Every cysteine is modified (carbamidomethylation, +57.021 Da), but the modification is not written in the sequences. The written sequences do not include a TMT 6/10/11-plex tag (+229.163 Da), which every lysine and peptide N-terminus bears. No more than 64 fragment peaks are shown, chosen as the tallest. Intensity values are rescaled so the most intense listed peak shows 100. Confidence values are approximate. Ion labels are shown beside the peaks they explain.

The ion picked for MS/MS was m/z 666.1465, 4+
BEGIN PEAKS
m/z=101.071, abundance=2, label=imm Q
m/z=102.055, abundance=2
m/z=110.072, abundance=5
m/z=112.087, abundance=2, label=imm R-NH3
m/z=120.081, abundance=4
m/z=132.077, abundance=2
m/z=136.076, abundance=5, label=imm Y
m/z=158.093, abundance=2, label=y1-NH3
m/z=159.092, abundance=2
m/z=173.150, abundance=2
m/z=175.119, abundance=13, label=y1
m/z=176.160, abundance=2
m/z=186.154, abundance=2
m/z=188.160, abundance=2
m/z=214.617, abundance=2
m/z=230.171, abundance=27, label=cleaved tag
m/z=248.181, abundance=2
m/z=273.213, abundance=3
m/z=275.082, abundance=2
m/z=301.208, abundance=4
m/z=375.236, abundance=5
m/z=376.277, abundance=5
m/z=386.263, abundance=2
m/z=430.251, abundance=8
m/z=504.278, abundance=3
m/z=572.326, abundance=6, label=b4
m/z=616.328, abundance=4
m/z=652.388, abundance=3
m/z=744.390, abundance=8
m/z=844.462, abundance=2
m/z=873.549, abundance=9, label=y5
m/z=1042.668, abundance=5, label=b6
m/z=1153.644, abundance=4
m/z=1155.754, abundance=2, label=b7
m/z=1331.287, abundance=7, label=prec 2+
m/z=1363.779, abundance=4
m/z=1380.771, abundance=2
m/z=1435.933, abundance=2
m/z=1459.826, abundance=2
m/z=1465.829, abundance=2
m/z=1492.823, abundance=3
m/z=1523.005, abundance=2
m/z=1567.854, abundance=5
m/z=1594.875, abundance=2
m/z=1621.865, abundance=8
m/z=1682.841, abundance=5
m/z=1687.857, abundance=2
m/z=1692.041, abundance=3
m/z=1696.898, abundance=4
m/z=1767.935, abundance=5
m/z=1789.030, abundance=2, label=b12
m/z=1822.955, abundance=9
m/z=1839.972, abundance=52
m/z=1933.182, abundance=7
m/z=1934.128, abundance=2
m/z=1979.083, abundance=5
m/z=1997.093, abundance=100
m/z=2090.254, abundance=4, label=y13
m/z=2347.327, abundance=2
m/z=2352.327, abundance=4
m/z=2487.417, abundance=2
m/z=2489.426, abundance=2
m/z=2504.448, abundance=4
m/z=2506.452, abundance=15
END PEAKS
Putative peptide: GIGDIKILQNYDNKQVR (90%)
Modifications: only the fixed ones
Elemental formula: C110[13C]12H204N29[15N]3O33
Share of listed intensity explained: 20%

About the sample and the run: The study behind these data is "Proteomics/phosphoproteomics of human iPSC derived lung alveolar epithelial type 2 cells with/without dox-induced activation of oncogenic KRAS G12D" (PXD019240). Sample from Homo sapiens. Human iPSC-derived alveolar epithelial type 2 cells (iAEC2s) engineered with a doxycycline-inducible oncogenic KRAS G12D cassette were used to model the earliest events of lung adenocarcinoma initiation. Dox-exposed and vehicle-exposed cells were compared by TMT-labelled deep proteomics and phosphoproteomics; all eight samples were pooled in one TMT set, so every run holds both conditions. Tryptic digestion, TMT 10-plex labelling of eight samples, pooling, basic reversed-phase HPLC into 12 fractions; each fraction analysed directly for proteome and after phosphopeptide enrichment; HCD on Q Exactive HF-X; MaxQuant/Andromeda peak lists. Experimental condition: strain: iPSC line with NKX2-1 GFP and SFTPC tdTomato reporters; material: iPSC-derived alveolar epithelial type 2 cells; genotype: doxycycline-inducible KRAS G12D in AAVS1; extract: whole proteome; tmt mix: doxycycline vs vehicle. Protease for the digest: trypsin. The mass spectrometer was Q Exactive HF-X. Fragments with a clear isotope pattern were recalculated as singly charged ions.